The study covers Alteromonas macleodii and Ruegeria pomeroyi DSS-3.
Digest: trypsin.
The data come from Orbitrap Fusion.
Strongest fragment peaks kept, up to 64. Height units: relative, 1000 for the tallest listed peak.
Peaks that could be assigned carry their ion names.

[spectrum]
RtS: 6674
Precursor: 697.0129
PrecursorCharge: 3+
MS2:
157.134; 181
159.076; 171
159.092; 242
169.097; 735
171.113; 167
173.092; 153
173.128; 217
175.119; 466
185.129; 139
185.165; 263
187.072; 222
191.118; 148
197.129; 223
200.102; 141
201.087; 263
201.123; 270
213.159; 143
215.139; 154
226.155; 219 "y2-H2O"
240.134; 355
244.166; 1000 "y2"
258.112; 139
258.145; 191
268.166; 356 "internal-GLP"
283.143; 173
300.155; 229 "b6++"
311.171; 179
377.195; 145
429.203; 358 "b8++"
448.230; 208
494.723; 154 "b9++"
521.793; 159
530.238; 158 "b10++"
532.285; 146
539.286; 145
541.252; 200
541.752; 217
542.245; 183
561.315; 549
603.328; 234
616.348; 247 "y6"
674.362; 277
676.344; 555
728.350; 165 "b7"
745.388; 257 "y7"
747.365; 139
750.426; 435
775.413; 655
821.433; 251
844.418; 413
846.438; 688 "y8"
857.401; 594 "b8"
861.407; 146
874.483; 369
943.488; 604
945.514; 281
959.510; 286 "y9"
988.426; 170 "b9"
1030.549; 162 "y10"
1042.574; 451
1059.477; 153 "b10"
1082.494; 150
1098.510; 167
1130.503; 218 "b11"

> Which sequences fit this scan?
AAEKAQEEMAALTEAMGLPK, very strong

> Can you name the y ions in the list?
y2, y6, y7, y8, y9 and y10.